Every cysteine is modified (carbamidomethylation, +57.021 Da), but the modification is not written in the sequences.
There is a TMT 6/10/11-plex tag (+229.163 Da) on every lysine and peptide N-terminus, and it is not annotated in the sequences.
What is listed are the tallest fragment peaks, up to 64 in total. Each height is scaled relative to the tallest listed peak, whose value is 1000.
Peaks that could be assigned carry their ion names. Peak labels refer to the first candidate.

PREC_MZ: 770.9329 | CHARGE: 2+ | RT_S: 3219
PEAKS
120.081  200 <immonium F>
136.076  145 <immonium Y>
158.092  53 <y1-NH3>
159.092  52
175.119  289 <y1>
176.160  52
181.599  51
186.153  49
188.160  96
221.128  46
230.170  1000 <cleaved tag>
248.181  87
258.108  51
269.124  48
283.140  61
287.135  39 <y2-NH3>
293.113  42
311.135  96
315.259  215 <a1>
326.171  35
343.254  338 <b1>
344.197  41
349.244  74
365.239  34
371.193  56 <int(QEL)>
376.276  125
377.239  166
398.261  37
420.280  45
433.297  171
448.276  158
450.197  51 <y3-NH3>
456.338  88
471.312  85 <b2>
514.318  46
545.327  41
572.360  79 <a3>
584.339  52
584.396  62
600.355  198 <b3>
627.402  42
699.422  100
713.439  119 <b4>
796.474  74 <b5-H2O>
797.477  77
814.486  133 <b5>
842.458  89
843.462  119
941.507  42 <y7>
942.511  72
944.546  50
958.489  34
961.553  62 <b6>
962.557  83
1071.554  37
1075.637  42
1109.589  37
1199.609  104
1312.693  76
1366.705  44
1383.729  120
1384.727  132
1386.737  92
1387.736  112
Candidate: LQELTFLYER
How sure: 99%
PTMs: only the fixed ones
Formula: C69[13C]4H114N15[15N]O20
Calculated monoisotopic mass: 1539.8500 Da
Protein match: Kinesin heavy chain isoform 5A (Kif5a, Q6QLM7)
Measured neutral mass: 1539.851 Da

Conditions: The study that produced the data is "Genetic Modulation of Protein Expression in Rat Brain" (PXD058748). The sample comes from Rattus norvegicus. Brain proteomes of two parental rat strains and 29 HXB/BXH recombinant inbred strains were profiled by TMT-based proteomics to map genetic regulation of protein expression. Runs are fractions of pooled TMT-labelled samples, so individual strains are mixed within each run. Sample conditions: material: whole brain. The proteins were cleaved with trypsin. Setup: Orbitrap Fusion, HCD.